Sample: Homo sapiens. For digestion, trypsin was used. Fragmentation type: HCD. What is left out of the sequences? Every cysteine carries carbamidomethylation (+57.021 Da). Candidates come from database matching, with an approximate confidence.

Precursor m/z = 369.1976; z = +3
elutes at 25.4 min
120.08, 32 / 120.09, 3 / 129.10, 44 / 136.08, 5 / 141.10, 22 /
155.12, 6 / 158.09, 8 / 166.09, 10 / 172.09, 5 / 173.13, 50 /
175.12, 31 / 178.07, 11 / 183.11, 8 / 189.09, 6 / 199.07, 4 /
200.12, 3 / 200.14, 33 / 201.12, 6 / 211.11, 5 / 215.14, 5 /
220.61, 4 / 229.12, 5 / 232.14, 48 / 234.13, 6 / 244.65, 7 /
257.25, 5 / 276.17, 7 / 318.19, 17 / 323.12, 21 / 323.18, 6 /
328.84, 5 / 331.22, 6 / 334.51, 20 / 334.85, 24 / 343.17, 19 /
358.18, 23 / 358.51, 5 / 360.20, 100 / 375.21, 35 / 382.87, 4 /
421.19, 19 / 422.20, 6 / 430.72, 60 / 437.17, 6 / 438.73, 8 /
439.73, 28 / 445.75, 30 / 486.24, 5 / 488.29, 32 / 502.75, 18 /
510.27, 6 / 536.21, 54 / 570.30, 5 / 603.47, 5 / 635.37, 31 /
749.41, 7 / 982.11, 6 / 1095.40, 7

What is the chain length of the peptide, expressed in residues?
The peptide is 9 residues long.

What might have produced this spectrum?
NLENFKQGR - very strong

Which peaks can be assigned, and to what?
120.08 is F immonium | 158.09 is y1-NH3 | 172.09 is y3-NH3^2 | 175.12 is y1 | 200.14 is a2 | 211.11 is b2-NH3 | 232.14 is y2 | 244.65 is y4^2 | 276.17 is internal-FK | 318.19 is y5^2 | 343.17 is y3-NH3 | 360.20 is y3 | 375.21 is y6^2 | 430.72 is y7-H2O^2 | 439.73 is y7^2 | 488.29 is y4 | 635.37 is y5 | 749.41 is y6